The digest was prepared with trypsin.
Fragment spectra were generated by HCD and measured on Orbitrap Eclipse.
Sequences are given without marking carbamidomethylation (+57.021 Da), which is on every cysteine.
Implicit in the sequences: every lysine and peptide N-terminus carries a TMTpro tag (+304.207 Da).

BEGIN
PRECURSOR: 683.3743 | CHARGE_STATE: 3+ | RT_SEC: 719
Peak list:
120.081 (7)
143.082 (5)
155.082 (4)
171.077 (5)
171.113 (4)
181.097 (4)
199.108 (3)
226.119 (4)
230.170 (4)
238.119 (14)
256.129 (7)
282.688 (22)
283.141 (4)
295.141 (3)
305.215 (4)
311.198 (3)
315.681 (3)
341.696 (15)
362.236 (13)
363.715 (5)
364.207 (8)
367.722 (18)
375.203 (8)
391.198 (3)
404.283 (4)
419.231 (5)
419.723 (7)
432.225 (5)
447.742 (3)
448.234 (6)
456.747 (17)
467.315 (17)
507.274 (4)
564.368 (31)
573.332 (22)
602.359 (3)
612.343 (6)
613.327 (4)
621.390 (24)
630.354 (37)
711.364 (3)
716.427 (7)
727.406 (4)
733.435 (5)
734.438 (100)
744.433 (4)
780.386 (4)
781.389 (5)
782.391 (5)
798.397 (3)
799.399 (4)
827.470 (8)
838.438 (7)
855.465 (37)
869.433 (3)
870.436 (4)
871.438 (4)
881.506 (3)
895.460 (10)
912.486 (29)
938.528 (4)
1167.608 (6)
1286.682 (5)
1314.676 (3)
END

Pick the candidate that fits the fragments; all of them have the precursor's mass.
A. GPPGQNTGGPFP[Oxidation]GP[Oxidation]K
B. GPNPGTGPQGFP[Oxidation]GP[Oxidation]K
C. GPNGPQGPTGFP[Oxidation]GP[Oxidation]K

Pick C, GPNGPQGPTGFP[Oxidation]GP[Oxidation]K. How many b and y ions does each candidate match? 11 for A, 13 for B and 16 for C.

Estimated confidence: 90%
Ion assignments: Imm-F at 120.081; P[Oxidation]G-28 internal at 143.082; GP internal at 155.082; P[Oxidation]G internal at 171.077; PT-28 internal at 171.113; PT-18 internal at 181.097; PT internal at 199.108; PQ internal at 226.119; GPT-18 internal at 238.119; GPT internal at 256.129; y_2(2+) at 282.688; GPQ internal at 283.141; intact tag at 305.215; y_3(2+) at 311.198; b_1 at 362.236; y_4(2+) at 367.722; y_2 at 564.368; b_3 at 573.332; a_4 at 602.359; b_4-18 at 612.343; b_4-17 at 613.327; y_3 at 621.390; b_4 at 630.354; y_4-18 at 716.427; b_5 at 727.406; y_4 at 734.438; a_6 at 827.470; b_6-17 at 838.438; b_6 at 855.465; y_5 at 881.506; b_7-17 at 895.460; b_7 at 912.486; y_6 at 938.528; b_10 at 1167.608; a_11 at 1286.682; b_11 at 1314.676